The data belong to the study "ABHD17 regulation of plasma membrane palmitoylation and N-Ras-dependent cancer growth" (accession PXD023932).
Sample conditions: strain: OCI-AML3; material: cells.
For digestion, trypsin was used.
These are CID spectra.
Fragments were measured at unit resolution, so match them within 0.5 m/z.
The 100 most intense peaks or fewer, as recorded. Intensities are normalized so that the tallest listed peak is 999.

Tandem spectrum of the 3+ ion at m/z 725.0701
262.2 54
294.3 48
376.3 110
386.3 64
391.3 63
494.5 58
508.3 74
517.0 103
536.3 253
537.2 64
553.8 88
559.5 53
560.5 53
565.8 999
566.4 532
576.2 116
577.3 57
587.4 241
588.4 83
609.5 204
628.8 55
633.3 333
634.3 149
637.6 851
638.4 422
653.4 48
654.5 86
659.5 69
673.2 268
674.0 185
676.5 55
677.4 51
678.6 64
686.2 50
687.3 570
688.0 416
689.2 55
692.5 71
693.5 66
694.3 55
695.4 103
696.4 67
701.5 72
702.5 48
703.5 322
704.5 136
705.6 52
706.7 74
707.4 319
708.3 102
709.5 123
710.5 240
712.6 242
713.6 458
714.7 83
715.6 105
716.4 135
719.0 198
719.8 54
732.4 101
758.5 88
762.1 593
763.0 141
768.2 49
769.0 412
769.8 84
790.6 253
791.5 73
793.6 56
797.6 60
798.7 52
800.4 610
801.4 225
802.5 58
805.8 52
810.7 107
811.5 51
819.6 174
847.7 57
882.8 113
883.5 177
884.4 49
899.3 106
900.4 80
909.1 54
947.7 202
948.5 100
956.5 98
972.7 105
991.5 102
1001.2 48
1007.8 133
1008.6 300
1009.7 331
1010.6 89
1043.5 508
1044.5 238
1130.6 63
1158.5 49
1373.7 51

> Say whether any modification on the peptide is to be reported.
Yes, it bears a TMT 6/10/11-plex tag on the N-terminus, a TMT 6/10/11-plex tag on K1, carbamidomethylation on C12 and a TMT 6/10/11-plex tag on K13.

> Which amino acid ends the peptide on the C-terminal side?
Lysine [K].

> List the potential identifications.
[+229.1629]-K[+229.1629]PSPFDSGVYTC[+57.0215]K[+229.1629]
Reliability: almost certain

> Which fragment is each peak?
294.3 b(1) 2+
376.3 y(1)
386.3 b(3) 2+
508.3 b(5) 2+
536.3 y(2)
537.2 y(2) isotope
559.5 a(1)
565.8 b(6) 2+
587.4 b(1)
588.4 b(1) isotope
609.5 b(7) 2+
637.6 b(8) 2+
653.4 y(9) 2+
687.3 b(9) 2+
719.0 precursor-H2O 3+
769.0 b(10) 2+
800.4 y(4)
801.4 y(4) isotope
819.6 b(11) 2+
899.3 y(5) or b(12) 2+
956.5 y(6)
1043.5 y(7)
1044.5 y(7) isotope
1130.6 b(6)
1158.5 y(8)
1373.7 b(9)

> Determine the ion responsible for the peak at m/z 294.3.
m/z 294.3 = b(1) 2+; the first residue (K), charge 2+.

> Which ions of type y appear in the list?
y1, y2, y4, y6, y7, y8 and y9.

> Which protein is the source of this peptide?
Myosin-binding protein H (MYBPH, Q13203), residues 443 to 455.

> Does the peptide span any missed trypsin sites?
Zero.